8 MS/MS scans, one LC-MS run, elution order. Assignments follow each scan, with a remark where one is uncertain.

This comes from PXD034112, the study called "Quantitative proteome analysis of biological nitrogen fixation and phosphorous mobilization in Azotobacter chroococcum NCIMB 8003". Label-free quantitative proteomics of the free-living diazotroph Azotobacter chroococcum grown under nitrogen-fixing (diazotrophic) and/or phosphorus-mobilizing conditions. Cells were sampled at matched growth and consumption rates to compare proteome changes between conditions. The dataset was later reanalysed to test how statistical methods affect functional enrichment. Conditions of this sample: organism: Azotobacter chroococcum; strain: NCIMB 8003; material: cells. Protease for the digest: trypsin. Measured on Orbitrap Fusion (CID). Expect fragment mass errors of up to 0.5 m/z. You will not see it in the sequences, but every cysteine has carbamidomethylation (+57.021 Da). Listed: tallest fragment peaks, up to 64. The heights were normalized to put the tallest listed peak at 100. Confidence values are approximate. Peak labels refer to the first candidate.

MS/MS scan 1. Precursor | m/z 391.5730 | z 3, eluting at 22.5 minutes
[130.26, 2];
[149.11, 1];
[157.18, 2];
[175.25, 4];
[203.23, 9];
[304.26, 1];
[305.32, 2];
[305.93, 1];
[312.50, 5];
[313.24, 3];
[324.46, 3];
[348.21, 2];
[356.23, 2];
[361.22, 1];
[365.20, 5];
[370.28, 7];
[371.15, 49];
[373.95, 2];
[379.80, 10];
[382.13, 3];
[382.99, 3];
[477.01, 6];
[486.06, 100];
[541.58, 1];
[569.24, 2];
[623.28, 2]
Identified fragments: y6^2 (379.80), y8^2 +PD (486.06), y8^3 (324.46), b2 +TT (203.23), y3-18 (370.28), y8-18^2 (477.01), a2 (175.25)
Call: TTPDKIEIKK
P(correct): 0.30

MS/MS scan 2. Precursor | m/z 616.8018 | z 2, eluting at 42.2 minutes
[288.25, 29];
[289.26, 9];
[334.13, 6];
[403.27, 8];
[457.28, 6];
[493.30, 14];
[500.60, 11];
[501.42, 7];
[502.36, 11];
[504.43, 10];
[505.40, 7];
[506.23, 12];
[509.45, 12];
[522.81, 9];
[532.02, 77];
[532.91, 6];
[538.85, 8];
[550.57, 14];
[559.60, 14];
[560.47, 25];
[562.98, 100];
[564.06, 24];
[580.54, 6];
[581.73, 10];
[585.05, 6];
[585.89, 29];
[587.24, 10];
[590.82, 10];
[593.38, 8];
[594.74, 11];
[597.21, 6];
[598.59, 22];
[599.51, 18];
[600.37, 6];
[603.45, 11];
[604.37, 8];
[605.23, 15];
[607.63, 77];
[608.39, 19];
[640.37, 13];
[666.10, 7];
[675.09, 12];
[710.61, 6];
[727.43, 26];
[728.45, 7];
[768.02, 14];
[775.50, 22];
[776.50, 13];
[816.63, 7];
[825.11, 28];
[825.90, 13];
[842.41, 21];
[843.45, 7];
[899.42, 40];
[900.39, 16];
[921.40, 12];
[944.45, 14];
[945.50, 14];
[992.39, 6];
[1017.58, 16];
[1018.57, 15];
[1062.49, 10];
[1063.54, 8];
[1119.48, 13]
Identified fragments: y5 (493.30), y6 +F (640.37), y7 +S (727.43), y8 +D (842.41), y9 +G (899.42), y10 +Y (1062.49), y10^2 (532.02), y11 +G (1119.48), y11^2 (560.47), b3 +LGY (334.13), b5 +GD (506.23), b6 +S (593.38), p-18^2 (607.63), y7 isotope (728.45), y8 isotope (843.45), y9 isotope (900.39), y10 isotope (1063.54)
Call: LGYGDSFGSTTK
P(correct): 0.98
Calculated mass: 1231.5721 Da; Precursor mass error: +13.8 ppm

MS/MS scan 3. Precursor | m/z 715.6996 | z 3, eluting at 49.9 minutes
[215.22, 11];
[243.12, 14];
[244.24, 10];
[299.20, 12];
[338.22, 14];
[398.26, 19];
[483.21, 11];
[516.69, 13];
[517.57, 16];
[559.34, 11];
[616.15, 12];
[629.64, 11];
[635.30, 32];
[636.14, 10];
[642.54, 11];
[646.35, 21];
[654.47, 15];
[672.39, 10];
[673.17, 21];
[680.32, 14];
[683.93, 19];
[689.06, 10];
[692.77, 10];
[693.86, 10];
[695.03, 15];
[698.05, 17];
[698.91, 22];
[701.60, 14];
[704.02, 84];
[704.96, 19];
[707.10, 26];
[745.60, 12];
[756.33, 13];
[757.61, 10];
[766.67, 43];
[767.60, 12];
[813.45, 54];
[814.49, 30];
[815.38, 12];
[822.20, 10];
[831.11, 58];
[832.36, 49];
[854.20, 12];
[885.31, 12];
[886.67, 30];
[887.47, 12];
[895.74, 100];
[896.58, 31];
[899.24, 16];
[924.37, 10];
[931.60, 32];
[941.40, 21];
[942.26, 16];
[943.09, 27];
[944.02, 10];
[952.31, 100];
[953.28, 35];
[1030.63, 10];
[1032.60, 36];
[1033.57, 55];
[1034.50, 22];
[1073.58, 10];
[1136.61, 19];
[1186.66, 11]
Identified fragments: y6 (642.54), y7 +N (756.33), y8 +G (813.45), y9 +Q (941.40), y13^2 (692.77), y14^2 +F (766.67), y15^2 +E (831.11), y16^2 +E (895.74), y17^2 +L (952.31), y17^3 (635.30), b2 +EL (243.12), b3-18 (338.22), b9-18 (1073.58), b10-18 (1186.66), a2 (215.22), y8 isotope (814.49), y9 isotope (942.26)
Call: ELLEEFRSSLQGNSSHSPK
P(correct): 0.99
Calculated mass: 2144.0498 Da; Precursor mass error: +12.6 ppm

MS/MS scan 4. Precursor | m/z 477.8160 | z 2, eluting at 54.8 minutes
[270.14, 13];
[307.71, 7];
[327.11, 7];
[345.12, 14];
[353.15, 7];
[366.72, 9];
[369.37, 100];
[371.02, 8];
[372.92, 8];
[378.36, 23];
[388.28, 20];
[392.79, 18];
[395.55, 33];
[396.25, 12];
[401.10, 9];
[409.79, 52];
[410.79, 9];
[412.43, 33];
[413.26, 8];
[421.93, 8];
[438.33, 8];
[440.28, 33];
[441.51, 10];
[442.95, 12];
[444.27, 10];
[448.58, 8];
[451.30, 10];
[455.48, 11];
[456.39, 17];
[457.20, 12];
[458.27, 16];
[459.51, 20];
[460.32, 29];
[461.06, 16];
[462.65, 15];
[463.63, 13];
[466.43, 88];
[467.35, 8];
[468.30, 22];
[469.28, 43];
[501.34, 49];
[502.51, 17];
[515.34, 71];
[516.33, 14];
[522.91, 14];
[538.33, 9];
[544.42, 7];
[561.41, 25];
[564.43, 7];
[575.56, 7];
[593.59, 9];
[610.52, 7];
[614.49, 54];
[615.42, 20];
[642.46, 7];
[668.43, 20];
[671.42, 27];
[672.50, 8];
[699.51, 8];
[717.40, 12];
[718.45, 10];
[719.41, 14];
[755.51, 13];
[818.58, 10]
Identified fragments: y3 +VAR (345.12), y4 +I (458.27), y5 +G (515.34), y6 +V (614.49), y6^2 (307.71), y7 +G (671.42), y8^2 +L (392.79), b7 (610.52), b5 or y4-18 (440.28), y5 isotope (516.33), y6 isotope (615.42), y7 isotope (672.50)
Call: LGLGVGIVAR
P(correct): 0.85
Calculated mass: 953.6022 Da; Precursor mass error: +16.0 ppm

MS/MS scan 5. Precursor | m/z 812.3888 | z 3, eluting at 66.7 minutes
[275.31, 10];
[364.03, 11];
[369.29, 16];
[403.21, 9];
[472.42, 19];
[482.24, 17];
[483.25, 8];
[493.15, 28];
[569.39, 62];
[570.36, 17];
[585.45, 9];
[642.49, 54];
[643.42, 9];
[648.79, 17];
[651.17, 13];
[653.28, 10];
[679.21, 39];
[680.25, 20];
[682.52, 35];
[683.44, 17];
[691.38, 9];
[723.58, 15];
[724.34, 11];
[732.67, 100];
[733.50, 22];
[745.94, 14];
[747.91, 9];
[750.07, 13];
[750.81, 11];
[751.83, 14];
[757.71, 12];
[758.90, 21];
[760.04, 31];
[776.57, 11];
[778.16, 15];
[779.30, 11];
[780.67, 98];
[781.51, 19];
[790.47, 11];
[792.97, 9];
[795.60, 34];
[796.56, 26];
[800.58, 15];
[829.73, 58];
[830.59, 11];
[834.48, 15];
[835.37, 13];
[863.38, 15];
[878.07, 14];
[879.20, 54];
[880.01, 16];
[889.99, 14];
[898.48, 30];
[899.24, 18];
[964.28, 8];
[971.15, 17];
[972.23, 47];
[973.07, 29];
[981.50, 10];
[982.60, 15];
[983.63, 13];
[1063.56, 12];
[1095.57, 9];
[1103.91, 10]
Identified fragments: -
Call: no confident match

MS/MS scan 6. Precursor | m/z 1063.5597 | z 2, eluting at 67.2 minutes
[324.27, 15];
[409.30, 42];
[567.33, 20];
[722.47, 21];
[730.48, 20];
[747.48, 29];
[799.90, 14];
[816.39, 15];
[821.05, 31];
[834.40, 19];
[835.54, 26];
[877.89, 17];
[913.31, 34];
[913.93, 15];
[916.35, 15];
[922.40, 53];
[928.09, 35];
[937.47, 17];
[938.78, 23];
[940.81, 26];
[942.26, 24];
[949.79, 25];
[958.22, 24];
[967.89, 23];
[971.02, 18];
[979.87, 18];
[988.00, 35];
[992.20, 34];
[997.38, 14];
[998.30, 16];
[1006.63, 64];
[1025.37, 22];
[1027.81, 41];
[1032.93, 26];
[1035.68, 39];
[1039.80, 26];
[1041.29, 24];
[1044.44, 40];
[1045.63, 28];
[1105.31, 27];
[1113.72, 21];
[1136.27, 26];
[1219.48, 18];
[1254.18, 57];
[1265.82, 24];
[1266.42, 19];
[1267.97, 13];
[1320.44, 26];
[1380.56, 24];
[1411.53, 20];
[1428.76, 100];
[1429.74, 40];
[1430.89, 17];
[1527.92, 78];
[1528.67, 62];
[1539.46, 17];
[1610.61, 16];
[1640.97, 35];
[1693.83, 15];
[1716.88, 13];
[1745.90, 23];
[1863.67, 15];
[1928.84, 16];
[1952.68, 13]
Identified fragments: y3 +AYR (409.30), y7 (835.54), y8 +S (922.40), y9 +L (1035.68), y11 +DD (1265.82), y12 +Y (1428.76), y13 +V (1527.92), y14 +I (1640.97), y14^2 (821.05), y15^2 +L (877.89), y16^2 +A (913.31), y12 isotope (1429.74)
Call: GEDALIVYDDLSKQAVAYR
P(correct): 0.95
Calculated mass: 2125.0691 Da; Precursor mass error: +16.8 ppm

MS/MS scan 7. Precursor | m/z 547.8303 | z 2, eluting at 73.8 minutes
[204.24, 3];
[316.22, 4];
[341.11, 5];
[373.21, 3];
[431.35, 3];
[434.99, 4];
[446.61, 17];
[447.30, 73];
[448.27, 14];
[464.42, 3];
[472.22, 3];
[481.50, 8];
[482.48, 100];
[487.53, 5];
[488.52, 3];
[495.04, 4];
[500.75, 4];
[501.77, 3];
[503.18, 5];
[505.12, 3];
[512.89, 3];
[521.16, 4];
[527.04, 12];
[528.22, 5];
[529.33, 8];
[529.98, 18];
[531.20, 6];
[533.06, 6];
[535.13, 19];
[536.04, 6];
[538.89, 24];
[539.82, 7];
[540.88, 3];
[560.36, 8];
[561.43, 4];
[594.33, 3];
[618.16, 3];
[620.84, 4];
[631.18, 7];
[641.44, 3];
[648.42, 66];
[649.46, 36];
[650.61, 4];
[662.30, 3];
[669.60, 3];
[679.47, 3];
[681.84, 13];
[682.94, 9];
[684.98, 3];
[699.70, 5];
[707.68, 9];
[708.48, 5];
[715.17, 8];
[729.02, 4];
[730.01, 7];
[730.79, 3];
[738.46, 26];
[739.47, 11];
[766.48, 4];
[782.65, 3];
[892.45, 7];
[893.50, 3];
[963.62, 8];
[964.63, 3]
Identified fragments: y4 (447.30), y5 +L (560.36), b4 (464.42), b5 +A (535.13), b6 +L (648.42), b8 +PF (892.45), b9 +A (963.62), b9^2 (482.48), p-18^2 (538.89), y4 isotope (448.27), b5 isotope (536.04), y5 isotope (561.43), b6 isotope (649.46), b8 isotope (893.50), b9 isotope (964.63)
Call: HVQVALPFAL
P(correct): 0.90
Calculated mass: 1093.6284 Da; Precursor mass error: +16.1 ppm

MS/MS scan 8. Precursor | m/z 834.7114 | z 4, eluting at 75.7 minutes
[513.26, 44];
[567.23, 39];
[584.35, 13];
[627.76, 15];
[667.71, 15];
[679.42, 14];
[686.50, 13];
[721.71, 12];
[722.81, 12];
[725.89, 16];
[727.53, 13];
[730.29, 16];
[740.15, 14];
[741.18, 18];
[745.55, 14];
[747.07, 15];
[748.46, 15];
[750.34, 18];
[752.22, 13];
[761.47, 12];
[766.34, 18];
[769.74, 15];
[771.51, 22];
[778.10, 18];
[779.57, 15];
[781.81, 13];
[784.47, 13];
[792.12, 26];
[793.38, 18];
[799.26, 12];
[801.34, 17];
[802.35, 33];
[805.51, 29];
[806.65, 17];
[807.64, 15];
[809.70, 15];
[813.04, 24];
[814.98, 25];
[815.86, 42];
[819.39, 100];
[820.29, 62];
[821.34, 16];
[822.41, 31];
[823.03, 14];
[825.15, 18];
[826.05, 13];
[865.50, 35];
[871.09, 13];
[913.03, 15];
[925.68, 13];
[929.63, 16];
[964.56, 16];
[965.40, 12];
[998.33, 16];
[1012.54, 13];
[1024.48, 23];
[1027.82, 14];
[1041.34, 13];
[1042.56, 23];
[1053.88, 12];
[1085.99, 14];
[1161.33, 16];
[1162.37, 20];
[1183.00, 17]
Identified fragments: -
Call: none found